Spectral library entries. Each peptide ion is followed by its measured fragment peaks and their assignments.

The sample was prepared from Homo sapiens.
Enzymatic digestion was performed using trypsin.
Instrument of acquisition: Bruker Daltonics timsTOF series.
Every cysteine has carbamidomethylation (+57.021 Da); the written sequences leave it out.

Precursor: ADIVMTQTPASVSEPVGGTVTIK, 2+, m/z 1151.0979
315.125	5	?
361.243	12	y3
460.312	9	y4
502.266	5	a5
530.260	33	b5
603.309	5	?
613.303	9	b6-H2O
619.376	8	?
631.307	29	b6
649.334	5	?
675.401	21	y7
710.353	5	?
741.355	12	b7-H2O
747.338	5	?
759.365	33	b7
763.336	5	?
832.414	8	a8
842.389	8	?
843.398	24	?
860.413	100	b8
861.464	6	?
871.521	57	y9
877.971	5	?
952.493	6	?
1000.562	11	y10
1001.524	5	y20²⁺
1069.044	10	?
1087.595	16	y11
1123.001	5	?
1133.084	5	?
1142.094	10	prec-H2O²⁺
1142.593	32	prec-NH3²⁺
1147.115	5	?
1186.665	6	y12
1196.596	9	b12-H2O
1274.703	7	?
1431.685	9	?
1441.789	16	y15
1444.805	5	?
1543.828	6	?
Posterior probability: 99%